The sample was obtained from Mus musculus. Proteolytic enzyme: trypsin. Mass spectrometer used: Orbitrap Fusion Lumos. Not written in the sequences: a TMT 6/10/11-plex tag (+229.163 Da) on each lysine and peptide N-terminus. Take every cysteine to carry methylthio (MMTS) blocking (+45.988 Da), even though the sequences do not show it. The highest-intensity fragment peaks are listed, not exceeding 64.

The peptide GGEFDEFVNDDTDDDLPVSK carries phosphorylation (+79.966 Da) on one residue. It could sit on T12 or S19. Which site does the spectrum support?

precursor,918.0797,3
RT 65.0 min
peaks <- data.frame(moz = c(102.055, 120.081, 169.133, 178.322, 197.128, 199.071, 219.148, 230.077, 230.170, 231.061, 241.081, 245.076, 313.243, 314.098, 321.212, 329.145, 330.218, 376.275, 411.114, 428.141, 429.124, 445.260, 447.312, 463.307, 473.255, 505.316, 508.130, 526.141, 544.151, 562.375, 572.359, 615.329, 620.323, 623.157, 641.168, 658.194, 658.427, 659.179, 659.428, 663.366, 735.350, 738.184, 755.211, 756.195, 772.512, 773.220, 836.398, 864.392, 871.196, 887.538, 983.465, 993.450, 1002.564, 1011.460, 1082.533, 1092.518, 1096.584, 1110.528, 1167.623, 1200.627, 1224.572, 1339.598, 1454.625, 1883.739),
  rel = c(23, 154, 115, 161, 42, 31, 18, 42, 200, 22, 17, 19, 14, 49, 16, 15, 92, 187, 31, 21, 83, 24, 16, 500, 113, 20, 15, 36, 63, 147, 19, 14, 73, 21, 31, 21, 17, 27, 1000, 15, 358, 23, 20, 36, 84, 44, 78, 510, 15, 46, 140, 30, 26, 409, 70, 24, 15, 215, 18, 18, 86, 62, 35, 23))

Localization to T12 is in line with y2 at 463.307, y3 at 562.375 and y4 at 659.428; localization to S19 is not. Modified at T12: GGEFDEFVNDDT[+79.9663]DDDLPVSK.

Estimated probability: 99%
Interpreted peaks: 376.28 [y1]; 463.31 [y2]; 562.38 [y3]; 659.43 [y4]; 330.22 [y4^2+]; 772.51 [y5]; 887.54 [y6]; 1002.56 [y7]; 473.26 [b3]; 620.32 [b4]; 735.35 [b5]; 864.39 [b6]; 1011.46 [b7]; 1110.53 [b8]; 1224.57 [b9]; 1339.60 [b10]; 1454.63 [b11]; 321.21 [y4-H2O^2+]; 1200.63 [y9-H3PO4]; 993.45 [b7-H2O]; 1092.52 [b8-H2O]; 445.26 [a3]; 836.40 [a6]; 983.47 [a7]; 1082.53 [a8]; 169.13 [PV-CO internal]; 197.13 [PV internal]; 230.08 [ND internal]; 231.06 [DD internal]; 245.08 [DE internal]; 329.15 [VND internal]; 102.06 [Imm-E]; 120.08 [Imm-F]; 230.17 [cleaved tag]